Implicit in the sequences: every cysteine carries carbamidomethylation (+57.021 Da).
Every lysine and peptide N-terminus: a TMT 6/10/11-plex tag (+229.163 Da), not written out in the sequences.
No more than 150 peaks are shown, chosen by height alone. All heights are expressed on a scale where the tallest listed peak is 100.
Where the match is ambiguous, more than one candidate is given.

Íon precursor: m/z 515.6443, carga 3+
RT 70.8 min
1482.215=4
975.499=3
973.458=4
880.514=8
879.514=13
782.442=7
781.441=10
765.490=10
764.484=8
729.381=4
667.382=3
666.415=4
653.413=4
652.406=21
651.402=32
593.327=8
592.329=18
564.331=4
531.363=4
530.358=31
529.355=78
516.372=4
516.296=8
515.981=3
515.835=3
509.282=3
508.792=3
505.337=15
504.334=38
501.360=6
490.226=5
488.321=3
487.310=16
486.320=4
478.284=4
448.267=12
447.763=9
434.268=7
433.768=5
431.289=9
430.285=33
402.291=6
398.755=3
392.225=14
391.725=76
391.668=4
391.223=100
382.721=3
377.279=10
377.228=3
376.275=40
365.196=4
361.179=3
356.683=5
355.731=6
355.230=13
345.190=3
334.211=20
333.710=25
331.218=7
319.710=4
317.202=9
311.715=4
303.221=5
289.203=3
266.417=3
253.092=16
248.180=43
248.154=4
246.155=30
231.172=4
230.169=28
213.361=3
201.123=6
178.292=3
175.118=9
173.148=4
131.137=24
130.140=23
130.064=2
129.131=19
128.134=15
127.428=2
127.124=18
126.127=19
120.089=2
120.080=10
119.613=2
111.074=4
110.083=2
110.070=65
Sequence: SLVHDLFQK - 99%
PTMs: only the fixed ones
Chemical formula: C66[13C]8H119N15[15N]2O18
Intensity explained: 76%
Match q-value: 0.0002
Precursor neutral mass: 1543.911 Da
Residues whose order the peaks leave open: none
Fragment matches:
110.070,Imm-H
111.074,Imm-H isotope
120.080,Imm-F
126.127,reporter
127.124,reporter
128.134,reporter
129.131,reporter
130.140,reporter
131.137,reporter
230.169,whole tag
231.172,whole tag isotope
253.092,HD internal
289.203,a1
317.202,b1
333.710,b4^2+
334.211,b4^2+ isotope
376.275,y1
377.279,y1 isotope
391.223,b5^2+
391.725,b5^2+ isotope
392.225,b5^2+ 2nd isotope
402.291,a2
430.285,b2
431.289,b2 isotope
447.763,b6^2+
486.320,y2-18
487.310,y2-17
501.360,a3
504.334,y2
505.337,y2 isotope
508.792,y6^2+
529.355,b3
530.358,b3 isotope
531.363,b3 2nd isotope
651.402,y3
652.406,y3 isotope
653.413,y3 2nd isotope
666.415,b4
764.484,y4
781.441,b5
782.442,b5 isotope
879.514,y5
880.514,y5 isotope

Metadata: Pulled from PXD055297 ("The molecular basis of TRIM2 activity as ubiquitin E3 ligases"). Organisms in this study: Homo sapiens and Mus musculus. Peptides were generated by digestion with trypsin. Ion dissociation was performed by HCD.